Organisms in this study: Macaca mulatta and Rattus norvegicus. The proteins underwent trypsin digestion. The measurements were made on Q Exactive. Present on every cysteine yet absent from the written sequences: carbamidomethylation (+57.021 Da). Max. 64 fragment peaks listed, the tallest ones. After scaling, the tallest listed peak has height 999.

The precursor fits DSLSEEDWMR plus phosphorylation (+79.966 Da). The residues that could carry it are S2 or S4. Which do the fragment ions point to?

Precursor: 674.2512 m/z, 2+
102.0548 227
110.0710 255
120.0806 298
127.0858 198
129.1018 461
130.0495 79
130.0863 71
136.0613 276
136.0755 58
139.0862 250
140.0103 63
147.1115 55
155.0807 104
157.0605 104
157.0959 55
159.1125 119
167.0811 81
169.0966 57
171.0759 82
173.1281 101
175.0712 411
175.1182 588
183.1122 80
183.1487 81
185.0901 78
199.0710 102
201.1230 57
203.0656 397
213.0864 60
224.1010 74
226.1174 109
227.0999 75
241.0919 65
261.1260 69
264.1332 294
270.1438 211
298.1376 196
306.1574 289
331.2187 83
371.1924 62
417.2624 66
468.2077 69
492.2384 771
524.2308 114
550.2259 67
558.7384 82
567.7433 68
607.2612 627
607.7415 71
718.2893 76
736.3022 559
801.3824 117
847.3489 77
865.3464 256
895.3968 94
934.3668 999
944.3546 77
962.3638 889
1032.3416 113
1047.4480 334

Assigned site S4: DSLS[+79.9663]EEDWMR. The site that agrees with b2 at 203.0656 and y7 at 1032.3416 is S4 and not S2.

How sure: 99%
Assigned peaks: 175.1182 -> y1 | 306.1574 -> y2 | 492.2384 -> y3 | 607.2612 -> y4 | 736.3022 -> y5 | 865.3464 -> y6 | 1032.3416 -> y7 | 203.0656 -> b2 | 718.2893 -> y5-H2O | 934.3668 -> y7-H3PO4 | 1047.4480 -> y8-H3PO4 | 524.2308 -> y8-H3PO4²⁺ | 567.7433 -> y9-H3PO4²⁺ | 298.1376 -> b3-H2O | 944.3546 -> b8-H3PO4 | 175.0712 -> a2 | 173.1281 -> internal SL-CO | 183.1122 -> internal SL-H2O | 201.1230 -> internal SL | 102.0548 -> Imm-E